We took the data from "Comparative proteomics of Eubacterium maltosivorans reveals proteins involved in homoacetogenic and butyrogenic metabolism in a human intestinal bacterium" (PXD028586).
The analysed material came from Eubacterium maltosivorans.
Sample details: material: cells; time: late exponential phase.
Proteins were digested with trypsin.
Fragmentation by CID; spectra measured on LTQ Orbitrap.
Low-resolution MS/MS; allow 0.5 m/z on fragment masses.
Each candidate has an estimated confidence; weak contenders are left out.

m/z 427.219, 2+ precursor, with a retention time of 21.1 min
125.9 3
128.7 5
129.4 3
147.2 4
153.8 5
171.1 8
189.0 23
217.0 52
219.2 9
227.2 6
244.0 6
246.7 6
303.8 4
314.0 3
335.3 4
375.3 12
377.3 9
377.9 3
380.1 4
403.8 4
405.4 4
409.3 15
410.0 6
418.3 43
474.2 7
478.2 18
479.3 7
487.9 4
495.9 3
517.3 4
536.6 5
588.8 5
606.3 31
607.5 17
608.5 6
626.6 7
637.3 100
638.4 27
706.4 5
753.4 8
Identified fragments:
147.2: y1
375.3: y3
474.2: y4
637.3: y5
217.0: b2
380.1: b3
244.0: y2-H2O
189.0: a2
418.3: parent-H2O 2+
638.4: y5 13C
Top hit: SEYVLDK (confidence 95%)
Formula: C38H60N8O14
Calculated mass: 852.4229 Da
Explained intensity: 56%
Cleavages seen: 4 of 6
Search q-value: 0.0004
Protein match: phosphoenolpyruvate--glycerone phosphotransferase (dhaL, A0A4V1GM94)
Taxon: Eubacterium maltosivorans
Neutral mass: 852.423 Da
Order not fixed by the main ion series: S1-E2, L5-D6